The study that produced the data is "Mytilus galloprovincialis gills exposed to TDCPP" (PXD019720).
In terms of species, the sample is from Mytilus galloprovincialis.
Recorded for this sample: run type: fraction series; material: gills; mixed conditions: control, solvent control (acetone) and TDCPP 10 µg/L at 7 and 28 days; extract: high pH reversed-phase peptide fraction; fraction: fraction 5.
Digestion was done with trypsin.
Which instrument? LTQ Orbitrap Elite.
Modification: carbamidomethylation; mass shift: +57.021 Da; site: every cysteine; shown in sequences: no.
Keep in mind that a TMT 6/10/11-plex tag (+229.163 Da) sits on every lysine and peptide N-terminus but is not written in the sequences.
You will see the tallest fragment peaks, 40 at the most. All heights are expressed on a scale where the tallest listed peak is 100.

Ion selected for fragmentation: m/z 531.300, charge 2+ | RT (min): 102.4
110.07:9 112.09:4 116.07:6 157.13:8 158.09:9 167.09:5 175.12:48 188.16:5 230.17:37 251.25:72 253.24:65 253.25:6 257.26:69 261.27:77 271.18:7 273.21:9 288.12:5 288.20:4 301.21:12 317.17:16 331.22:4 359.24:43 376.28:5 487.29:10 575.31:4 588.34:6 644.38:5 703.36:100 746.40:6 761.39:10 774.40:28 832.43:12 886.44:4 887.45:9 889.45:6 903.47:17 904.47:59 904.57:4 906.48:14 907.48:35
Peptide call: AWTDAIR
Confidence in the match: 99%
Competing matches: none
Chemical formula: C45[13C]4H77N12[15N]O13 | Calculated monoisotopic mass: 1060.5868 Da | Share of listed intensity explained: 40% | Bonds covered: 6 of 6 | Observed mass: 1060.585 Da | Residues the ladder does not order: none
Fragment assignments:
| m/z | ion |
|---|---|
| 112.09 | immonium R-17 |
| 158.09 | y1-17 |
| 175.12 | y1 |
| 230.17 | tag ion |
| 271.18 | y2-17 |
| 273.21 | a1 |
| 288.12 | internal-TDA |
| 288.20 | y2 |
| 301.21 | b1 |
| 359.24 | y3 |
| 487.29 | b2 |
| 575.31 | y5 |
| 588.34 | b3 |
| 703.36 | b4 |
| 746.40 | a5 |
| 761.39 | y6 |
| 774.40 | b5 |